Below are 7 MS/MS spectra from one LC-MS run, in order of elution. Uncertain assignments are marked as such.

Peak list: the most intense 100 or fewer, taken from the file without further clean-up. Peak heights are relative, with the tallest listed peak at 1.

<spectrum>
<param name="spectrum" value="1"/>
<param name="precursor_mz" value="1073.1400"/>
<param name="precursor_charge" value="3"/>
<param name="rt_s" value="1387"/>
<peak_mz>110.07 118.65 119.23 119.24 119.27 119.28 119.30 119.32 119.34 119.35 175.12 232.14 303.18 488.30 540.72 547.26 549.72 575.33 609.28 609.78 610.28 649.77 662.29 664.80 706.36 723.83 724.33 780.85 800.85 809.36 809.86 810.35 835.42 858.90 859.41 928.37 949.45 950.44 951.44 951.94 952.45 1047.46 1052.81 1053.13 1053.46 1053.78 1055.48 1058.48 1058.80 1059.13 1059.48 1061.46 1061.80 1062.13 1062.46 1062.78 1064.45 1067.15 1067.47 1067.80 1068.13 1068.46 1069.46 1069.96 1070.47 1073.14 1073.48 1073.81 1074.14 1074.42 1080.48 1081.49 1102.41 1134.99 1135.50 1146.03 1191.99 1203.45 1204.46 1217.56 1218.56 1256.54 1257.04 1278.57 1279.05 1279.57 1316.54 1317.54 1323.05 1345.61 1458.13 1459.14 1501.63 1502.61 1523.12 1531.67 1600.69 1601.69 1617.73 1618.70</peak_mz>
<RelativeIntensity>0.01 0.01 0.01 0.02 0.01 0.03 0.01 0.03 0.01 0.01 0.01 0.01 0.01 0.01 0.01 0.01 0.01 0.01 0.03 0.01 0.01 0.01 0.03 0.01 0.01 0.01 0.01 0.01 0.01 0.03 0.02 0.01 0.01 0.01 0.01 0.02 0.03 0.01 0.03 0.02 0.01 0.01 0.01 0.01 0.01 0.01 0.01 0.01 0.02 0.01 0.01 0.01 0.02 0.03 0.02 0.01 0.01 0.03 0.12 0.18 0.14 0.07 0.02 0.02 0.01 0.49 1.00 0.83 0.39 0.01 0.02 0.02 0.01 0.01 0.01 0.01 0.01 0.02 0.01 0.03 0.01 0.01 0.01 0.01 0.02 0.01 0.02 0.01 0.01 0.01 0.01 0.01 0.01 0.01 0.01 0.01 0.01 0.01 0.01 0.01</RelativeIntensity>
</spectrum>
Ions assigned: prec 3+ isotope 1073.48; prec 3+ 2nd isotope 1073.81; prec 3+ 1073.14; prec 3+ 3rd isotope 1074.14; prec-NH3 3+ isotope 1067.80; prec-NH3 3+ 2nd isotope 1068.13; prec-NH3 3+ 1067.47; prec-NH3 3+ 3rd isotope 1068.46; y(11) 2+ 609.28; y(9) 949.45; y(18) 2+ 951.44; prec-H2O 3+ 1067.15; b(5) 662.29; y(11) 1217.56; y(15) 2+ 809.36; y(10) 1080.48; b(10) 1316.54; y(15) 2+ isotope 809.86; y(10) isotope 1081.49; y(18) 2+ isotope 951.94; b(9) 1203.45; b(7) 928.37; b(10) isotope 1317.54; y(11) 2+ isotope 609.78; y(7) 706.36; y(16) 2+ 858.90; y(15) 1617.73; b(13) 1600.69; y(6) 575.33; y(13) 2+ 723.83; y(8) 835.42; b(8) 1102.41; b(21) 2+ isotope 1257.04; y(12) 1345.61; b(12) 1501.63; y(3) 303.18; y(23) 2+ 1278.57; y(2) 232.14; y(18) 2+ 2nd isotope 952.45; b(19) 2+ 1134.99; b(9) isotope 1204.46; y(13) 2+ isotope 724.33; b(13) 2+ 800.85; y(11) isotope 1218.56; b(10)-H2O 2+ 649.77; b(21) 2+ 1256.54; y(5) 488.30; immonium H 110.07; b(4) 547.26; b(20) 2+ 1191.99; y(1) 175.12; y(14) 2+ 780.85; y(12)-NH3 2+ 664.80; b(25) 2+ 1458.13; y(11) 2+ 2nd isotope 610.28; b(13) isotope 1601.69
Sequence: RFNEDCYC(pam)TIGQVGNTQHMNEMSGKAGR
Estimated probability: 0.90

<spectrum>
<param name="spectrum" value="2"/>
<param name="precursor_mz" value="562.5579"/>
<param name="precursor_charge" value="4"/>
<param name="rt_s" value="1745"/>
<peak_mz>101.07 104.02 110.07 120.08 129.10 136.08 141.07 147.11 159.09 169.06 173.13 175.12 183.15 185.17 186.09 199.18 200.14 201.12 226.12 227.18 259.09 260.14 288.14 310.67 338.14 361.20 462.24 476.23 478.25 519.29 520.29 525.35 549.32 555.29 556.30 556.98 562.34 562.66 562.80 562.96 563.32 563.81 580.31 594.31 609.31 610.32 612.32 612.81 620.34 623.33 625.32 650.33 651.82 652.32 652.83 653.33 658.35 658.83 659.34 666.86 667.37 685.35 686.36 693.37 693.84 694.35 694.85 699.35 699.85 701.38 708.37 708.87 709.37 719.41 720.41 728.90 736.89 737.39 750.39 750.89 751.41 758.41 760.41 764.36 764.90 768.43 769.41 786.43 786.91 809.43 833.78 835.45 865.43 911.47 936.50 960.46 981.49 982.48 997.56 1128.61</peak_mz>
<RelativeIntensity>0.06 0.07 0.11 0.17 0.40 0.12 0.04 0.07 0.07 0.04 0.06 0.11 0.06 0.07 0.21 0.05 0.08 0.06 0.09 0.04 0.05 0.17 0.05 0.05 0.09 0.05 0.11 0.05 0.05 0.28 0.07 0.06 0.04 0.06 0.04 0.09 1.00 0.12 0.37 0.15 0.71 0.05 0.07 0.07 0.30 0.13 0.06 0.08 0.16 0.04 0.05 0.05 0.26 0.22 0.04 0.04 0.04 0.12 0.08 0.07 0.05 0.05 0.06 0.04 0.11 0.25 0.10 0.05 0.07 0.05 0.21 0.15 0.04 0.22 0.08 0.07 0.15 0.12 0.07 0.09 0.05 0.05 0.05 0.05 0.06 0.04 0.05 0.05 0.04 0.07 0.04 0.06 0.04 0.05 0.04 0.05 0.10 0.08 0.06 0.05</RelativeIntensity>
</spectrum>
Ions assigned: y(1)-H2O 129.10; y(4) 519.29; b(11) 2+ 651.82; b(11) 2+ isotope 652.32; y(6) 719.41; b(12) 2+ 708.37; a(2) 260.14; immonium F 120.08; y(5) 620.34; b(12) 2+ isotope 708.87; y(6) isotope 720.41; y(1) 147.11; y(4) isotope 520.29; b(12)-NH3 2+ 699.85; b(10) 2+ 594.31; immonium Q 101.07; b(13) 2+ 764.90; b(12)-H2O 2+ 699.35; b(2) 288.14; y(5) 2+ 310.67; b(6) 760.41; b(11) 2+ 2nd isotope 652.83; b(12) 2+ 2nd isotope 709.37; b(11) 2+ 3rd isotope 653.33
Sequence: C(pam)IDKTKEQGIDLIVTPQFK
Estimated probability: 0.70

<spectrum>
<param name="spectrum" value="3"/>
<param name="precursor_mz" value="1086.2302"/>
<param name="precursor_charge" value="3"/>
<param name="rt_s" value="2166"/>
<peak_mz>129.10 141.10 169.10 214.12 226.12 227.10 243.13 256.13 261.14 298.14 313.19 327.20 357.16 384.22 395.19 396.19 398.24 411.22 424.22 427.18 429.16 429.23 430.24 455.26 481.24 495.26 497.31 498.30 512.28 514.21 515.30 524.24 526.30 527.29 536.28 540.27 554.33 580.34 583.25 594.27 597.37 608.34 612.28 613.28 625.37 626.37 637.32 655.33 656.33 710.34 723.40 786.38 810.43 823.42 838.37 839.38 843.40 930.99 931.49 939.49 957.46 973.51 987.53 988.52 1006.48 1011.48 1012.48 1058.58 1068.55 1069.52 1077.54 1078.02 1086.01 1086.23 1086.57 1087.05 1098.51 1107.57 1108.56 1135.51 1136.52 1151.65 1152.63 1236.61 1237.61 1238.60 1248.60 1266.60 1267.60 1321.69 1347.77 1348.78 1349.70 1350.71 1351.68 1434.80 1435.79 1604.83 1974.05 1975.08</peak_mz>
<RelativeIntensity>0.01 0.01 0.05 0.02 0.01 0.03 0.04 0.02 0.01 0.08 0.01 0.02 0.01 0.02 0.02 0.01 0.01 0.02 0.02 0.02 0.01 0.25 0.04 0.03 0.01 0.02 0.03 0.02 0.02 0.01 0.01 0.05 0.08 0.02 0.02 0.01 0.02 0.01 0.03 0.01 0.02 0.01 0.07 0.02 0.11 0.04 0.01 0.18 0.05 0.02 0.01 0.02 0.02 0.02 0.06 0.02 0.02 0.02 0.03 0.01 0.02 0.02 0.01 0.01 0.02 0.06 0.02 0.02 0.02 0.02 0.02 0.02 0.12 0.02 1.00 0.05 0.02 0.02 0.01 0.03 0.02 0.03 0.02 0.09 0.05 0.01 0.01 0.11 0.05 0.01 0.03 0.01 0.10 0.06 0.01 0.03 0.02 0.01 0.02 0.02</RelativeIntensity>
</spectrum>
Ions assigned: y(4) 429.23; y(6) 655.33; y(13) 1266.60; b(7) 625.37; b(28) 2+ 1349.70; b(6) 526.30; int PAE 298.14; y(10) 1011.48; y(13) isotope 1267.60; int PA 169.10; int PEPAE 524.24; y(6) isotope 656.33; y(4) isotope 430.24; b(7) isotope 626.37; y(2)-H2O 243.13; b(15) 1434.80; b(5) 455.26; b(12) 1151.65; b(14) 1347.77; int PE 227.10; y(10) isotope 1012.48; int AALQ 384.22; b(3) 214.12; int PEPA 395.19; int PASPA 424.22; y(11) 1098.51; int EPAE 427.18; a(7) 597.37; b(4) 327.20; y(4)-H2O 411.22; int PAS 256.13; y(7) 786.38; y(5)-H2O 540.27; b(14) isotope 1348.78; int PA-CO 141.10; int PAGM 357.16; y(6)-H2O 637.32; int PASPAG 481.24; y(13)-H2O 1248.60; b(7)-NH3 608.34; y(2) 261.14; int ALQ 313.19; int PAG 226.12
Sequence: AAALQAVPAEKTPVSP(ox)AEEIPASPAGMPEPAEL as its M+1 isotope
Estimated probability: 0.50
Could also be: AAALQAVPAEKTPVSPAEEIP(ox)ASPAGMPEPAEL as its M+1 isotope (0.40)
The site of the modification is ambiguous.

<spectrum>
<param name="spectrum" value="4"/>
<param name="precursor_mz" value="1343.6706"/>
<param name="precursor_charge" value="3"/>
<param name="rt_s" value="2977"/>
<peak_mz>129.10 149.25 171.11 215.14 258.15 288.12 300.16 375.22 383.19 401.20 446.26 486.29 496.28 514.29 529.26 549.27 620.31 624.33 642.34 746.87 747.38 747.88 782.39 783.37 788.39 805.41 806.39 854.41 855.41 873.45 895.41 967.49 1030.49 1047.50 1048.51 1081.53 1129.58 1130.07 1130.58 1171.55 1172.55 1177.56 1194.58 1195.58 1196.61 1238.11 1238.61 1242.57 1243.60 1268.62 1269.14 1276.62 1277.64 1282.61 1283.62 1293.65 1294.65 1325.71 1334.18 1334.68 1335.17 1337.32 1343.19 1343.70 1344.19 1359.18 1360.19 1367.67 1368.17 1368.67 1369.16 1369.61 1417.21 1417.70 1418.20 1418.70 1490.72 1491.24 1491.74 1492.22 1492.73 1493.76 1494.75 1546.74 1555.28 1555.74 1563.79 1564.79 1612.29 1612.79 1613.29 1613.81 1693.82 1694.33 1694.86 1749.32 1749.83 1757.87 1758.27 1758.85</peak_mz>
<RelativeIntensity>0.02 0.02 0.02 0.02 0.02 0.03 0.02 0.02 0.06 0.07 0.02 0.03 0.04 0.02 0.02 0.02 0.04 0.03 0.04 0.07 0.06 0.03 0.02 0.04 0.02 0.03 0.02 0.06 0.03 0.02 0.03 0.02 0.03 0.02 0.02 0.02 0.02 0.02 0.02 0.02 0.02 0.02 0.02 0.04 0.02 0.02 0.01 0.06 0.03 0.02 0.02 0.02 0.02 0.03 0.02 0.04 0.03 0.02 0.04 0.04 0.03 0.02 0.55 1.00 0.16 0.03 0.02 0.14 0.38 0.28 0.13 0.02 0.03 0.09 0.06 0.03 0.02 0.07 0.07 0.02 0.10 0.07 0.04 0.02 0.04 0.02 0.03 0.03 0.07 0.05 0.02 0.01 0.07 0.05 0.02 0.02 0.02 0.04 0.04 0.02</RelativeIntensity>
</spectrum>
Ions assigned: y(24) 2+ isotope 1368.17; y(24) 2+ 2nd isotope 1368.67; y(24) 2+ 1367.67; y(24) 2+ 3rd isotope 1369.16; y(14) 1492.73; y(26) 2+ 2nd isotope 1491.74; b(4) 401.20; y(14) 2+ 746.87; y(26) 2+ isotope 1491.24; y(8) 854.41; y(14) 2+ isotope 747.38; b(4)-H2O 383.19; y(7) 783.37; b(6) 642.34; y(6) 620.31; b(5)-H2O 496.28; b(11) 1293.65; y(11) 1195.58; y(8) isotope 855.41; b(9)-NH3 1030.49; a(5) 486.29; y(14) 2+ 2nd isotope 747.88; y(15) 1563.79; b(11) isotope 1294.65; y(12) 1282.61; b(7) 805.41; int GET 288.12; y(15) isotope 1564.79; b(6)-H2O 624.33; y(25) 2+ 1417.21; y(5) 549.27; b(5) 514.29; y(4) 446.26; y(10) 1081.53; b(10) 1194.58; y(20) 2+ 1129.58; y(26) 2+ 1490.72; b(2) 171.11; int TI 215.14; b(9) 1047.50; b(3) 300.16; b(9) isotope 1048.51; b(11)-NH3 1276.62; y(15)-NH3 1546.74; y(9) 967.49; y(1)-H2O 129.10; prec-NH3 3+ 1337.32; y(15) 2+ 782.39; y(3) 375.22; b(10)-NH3 1177.56; y(12) isotope 1283.62; y(2)-H2O 258.15; b(7)-NH3 788.39
Sequence: IGETIQYNQFVPYTDRFDYLAPLSNNIAYACAVEK as its M+2 isotope
Estimated probability: 0.90

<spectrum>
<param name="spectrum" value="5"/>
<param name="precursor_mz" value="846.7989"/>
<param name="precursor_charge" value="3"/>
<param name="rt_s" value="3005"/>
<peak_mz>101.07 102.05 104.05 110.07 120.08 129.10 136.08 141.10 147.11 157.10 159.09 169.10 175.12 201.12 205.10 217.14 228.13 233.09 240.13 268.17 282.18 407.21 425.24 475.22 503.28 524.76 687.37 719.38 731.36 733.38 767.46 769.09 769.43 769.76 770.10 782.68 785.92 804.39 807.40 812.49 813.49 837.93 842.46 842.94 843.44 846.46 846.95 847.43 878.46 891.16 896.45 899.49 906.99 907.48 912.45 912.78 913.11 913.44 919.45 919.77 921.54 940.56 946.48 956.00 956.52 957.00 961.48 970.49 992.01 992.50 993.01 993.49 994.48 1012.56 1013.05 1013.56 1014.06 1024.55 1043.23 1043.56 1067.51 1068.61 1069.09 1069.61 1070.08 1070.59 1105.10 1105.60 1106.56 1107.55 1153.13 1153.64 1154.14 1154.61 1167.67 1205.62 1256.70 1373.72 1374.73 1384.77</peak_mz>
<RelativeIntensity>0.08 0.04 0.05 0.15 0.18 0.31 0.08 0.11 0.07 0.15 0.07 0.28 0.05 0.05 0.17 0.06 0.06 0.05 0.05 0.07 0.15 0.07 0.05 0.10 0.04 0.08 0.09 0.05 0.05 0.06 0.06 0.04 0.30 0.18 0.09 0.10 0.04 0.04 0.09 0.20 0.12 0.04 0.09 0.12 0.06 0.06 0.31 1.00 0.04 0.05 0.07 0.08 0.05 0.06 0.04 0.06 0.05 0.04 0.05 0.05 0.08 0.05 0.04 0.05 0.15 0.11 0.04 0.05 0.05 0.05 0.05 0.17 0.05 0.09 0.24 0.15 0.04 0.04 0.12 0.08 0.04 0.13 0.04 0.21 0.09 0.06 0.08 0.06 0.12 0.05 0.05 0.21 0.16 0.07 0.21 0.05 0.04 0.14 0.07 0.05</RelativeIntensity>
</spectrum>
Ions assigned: y(1)-H2O 129.10; y(20) 3+ isotope 769.43; y(9) 1069.61; y(7) 812.49; y(20) 3+ 2nd isotope 769.76; a(2) 205.10; y(7) isotope 813.49; y(20) 3+ 3rd isotope 770.10; y(14) 2+ 842.46; y(17) 2+ 1012.56; immonium Q 101.07; b(10) 1154.61; immonium W 159.09; y(1) 147.11; y(16) 2+ 956.00; b(2) 233.09; y(20) 2+ 1153.13; y(8) 940.56; immonium M 104.05; immonium E 102.05; y(18) 2+ 1069.09; y(20) 3+ 769.09; y(4) 503.28
Sequence: TMPAILNLNWGAWEKPLVDQIK as its M+1 isotope
Estimated probability: 0.85

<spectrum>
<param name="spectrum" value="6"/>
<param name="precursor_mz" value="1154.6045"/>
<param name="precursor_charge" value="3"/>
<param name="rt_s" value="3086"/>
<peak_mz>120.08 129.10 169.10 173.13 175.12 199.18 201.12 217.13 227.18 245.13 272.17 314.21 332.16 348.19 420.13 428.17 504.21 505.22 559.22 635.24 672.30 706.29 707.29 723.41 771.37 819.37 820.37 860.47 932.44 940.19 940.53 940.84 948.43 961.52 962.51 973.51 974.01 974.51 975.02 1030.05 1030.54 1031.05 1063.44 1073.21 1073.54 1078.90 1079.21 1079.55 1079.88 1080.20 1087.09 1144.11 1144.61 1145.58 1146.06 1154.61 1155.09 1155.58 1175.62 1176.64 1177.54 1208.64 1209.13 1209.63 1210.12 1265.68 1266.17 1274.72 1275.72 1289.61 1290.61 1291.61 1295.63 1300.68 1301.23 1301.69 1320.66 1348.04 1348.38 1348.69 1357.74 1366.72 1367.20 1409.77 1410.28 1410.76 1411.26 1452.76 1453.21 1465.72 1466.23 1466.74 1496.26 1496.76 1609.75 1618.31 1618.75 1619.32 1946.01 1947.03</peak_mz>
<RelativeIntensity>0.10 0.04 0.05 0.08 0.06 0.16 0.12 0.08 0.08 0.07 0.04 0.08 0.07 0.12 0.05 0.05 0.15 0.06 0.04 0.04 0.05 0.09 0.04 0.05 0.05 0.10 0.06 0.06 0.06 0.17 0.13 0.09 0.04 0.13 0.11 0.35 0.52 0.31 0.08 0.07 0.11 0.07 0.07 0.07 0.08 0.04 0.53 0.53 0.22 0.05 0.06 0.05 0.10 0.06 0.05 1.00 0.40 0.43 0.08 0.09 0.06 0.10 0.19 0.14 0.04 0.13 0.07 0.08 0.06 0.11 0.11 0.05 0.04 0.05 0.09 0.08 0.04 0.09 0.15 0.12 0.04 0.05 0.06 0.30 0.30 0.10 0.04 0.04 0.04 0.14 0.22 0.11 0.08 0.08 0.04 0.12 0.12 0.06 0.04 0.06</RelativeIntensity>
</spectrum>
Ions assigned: y(17) 2+ isotope 974.01; y(17) 2+ 973.51; y(17) 2+ 2nd isotope 974.51; y(21) 2+ isotope 1209.13; a(2) 199.18; int PFSGD 504.21; y(21) 2+ 2nd isotope 1209.63; y(8) 961.52; b(12) isotope 1290.61; b(12) 1289.61; y(21) 2+ 1208.64; y(20) 2+ isotope 1144.61; immonium F 120.08; y(17) 2+ 3rd isotope 975.02; int IVT 314.21; b(2) 227.18; y(11) 1274.72; int PFS 332.16; y(18) 2+ 1030.05; y(1) 175.12; y(11) isotope 1275.72; y(7) 860.47; b(9) 932.44; y(6) 723.41; y(20) 2+ 1144.11; int PNDTMI 672.30; b(12) 2nd isotope 1291.61; int PNDT 428.17; y(23) 2+ 1300.68; y(17) 1946.01; int PNDTM 559.22
Sequence: IIPFSGDMAIEDLIPNDTMIVTITHSGYIKR as its M+1 isotope
Estimated probability: 0.99

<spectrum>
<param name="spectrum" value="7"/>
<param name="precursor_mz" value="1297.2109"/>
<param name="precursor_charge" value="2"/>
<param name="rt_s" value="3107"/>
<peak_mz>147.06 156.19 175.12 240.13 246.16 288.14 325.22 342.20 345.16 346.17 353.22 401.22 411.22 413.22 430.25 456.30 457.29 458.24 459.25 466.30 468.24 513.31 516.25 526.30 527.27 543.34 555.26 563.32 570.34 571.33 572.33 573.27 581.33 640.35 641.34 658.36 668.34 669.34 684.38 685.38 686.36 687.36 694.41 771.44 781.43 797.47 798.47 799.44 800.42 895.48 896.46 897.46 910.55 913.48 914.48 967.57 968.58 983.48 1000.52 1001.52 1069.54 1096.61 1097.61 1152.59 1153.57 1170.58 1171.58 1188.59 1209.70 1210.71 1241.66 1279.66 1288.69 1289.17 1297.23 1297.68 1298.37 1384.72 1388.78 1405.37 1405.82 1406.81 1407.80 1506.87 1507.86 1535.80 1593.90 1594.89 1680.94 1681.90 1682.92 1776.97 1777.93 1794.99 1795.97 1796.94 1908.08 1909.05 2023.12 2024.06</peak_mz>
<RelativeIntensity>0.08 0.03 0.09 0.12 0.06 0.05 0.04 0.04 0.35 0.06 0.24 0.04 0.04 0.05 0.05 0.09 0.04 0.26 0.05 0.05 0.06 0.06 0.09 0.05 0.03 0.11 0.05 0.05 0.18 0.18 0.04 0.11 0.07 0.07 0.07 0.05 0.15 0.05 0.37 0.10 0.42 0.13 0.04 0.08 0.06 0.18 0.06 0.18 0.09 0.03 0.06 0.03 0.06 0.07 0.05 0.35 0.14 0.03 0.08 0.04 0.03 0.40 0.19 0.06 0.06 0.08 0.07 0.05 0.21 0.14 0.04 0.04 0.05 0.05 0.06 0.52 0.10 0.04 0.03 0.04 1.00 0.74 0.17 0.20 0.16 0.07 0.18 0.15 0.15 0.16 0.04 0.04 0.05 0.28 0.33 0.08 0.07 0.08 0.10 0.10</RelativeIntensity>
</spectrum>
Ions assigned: y(14) 1405.82; y(14) isotope 1406.81; b(6) 686.36; y(11) 1096.61; y(7) 684.38; y(10) 967.57; b(3) 345.16; y(18) 1794.99; b(4) 458.24; y(12) 1209.70; y(15) 1506.87; y(11) isotope 1097.61; y(16) 1593.90; b(7) 799.44; y(8) 797.47; b(5) 571.33; y(6) 570.34; y(15) isotope 1507.86; y(17) 1680.94; b(6)-H2O 668.34; y(16) isotope 1594.89; y(10) isotope 968.58; y(12) isotope 1210.71; b(6) isotope 687.36; b(19) 2024.06; y(7) isotope 685.38; y(4) 456.30; y(1) 175.12; int C(pam)LLD 516.25; b(17) 1796.94; a(7) 771.44; b(9) 1000.52; b(11)-H2O 1170.58; b(8) 913.48; b(11)-H2O isotope 1171.58; b(8)-NH3 896.46; y(8) isotope 798.47; y(9) 910.55; y(5) 513.31; b(7)-H2O 781.43; y(2) 246.16; a(4) 430.25; a(6) 658.36; b(6)-H2O isotope 669.34; y(18)-NH3 1777.93; prec-NH3 2+ 1288.69; int C(pam)L 288.14; b(8) isotope 914.48; b(4) isotope 459.25; b(11) 1188.59; b(5) isotope 572.33; y(14)-H2O 2+ 694.41; y(18)-H2O 1776.97; int LLD 342.20; b(9) isotope 1001.52; int C(pam)LL 401.22; b(13) 1384.72; b(9)-NH3 983.48; b(10)-H2O 1069.54; b(8)-NH3 isotope 897.46; b(8)-H2O 895.48; y(14)-NH3 1388.78
Sequence: LGC(pam)LLDINSSTPVIEGLINGGPLAR
Estimated probability: 0.70

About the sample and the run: The sample was taken from Akkermansia muciniphila ATCC BAA-835. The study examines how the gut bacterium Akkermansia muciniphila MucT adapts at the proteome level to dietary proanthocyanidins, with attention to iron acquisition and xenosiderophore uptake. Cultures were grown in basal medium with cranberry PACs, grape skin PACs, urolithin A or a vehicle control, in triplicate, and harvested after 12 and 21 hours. The sample: strain: MucT (ATCC BAA-835); material: cells; medium: basal medium; treatment: vehicle control; time: 12 h. Peptides were generated by digestion with trypsin. The measurements used Orbitrap Exploris 480 as the mass spectrometer and HCD for fragmentation.